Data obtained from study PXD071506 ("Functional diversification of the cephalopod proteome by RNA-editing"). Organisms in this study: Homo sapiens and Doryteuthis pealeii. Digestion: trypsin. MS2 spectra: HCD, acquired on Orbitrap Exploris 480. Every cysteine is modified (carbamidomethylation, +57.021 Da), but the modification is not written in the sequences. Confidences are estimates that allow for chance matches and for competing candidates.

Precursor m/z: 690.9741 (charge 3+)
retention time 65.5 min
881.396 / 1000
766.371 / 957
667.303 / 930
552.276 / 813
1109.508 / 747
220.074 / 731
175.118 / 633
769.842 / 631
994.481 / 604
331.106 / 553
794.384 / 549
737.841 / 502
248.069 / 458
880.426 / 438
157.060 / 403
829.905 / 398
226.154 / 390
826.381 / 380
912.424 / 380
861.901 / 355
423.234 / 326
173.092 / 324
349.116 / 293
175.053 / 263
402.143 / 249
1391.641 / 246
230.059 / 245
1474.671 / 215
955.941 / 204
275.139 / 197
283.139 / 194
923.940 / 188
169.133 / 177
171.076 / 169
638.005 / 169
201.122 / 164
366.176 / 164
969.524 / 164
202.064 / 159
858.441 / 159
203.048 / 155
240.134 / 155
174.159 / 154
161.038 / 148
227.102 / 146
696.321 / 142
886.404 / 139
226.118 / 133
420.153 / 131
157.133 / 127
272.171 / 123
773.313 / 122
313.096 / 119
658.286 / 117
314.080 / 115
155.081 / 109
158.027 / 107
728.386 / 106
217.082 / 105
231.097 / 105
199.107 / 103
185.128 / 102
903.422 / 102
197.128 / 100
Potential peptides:
- CSTALM(ox)N(-nh3)GKDLDVDETFR [medium, 75%]
Precursor neutral mass: 2069.900 Da
Fragment ions: [(155.081, "int(TA-18)"), (157.133, "int(AL-28)"), (173.092, "int(TA)"), (175.118, "y_1"), (185.128, "int(AL)"), (220.074, "a_2"), (230.059, "b_2-18"), (231.097, "int(ET)"), (248.069, "b_2"), (283.139, "int(N(-nh3)GK)"), (331.106, "b_3-18"), (349.116, "b_3"), (402.143, "b_4-18"), (420.153, "b_4"), (423.234, "y_3"), (552.276, "y_4"), (667.303, "y_5"), (696.321, "y_12^2+"), (737.841, "y_13-64^2+"), (766.371, "y_6"), (769.842, "y_13^2+"), (794.384, "y_14-64^2+"), (826.381, "y_14^2+"), (829.905, "y_15-64^2+"), (861.901, "y_15^2+"), (880.426, "y_16-64^2+"), (881.396, "y_7"), (903.422, "y_16-18^2+"), (912.424, "y_16^2+"), (923.940, "y_17-64^2+"), (955.941, "y_17^2+"), (994.481, "y_8"), (1109.508, "y_9"), (1391.641, "y_12"), (1474.671, "y_13-64")]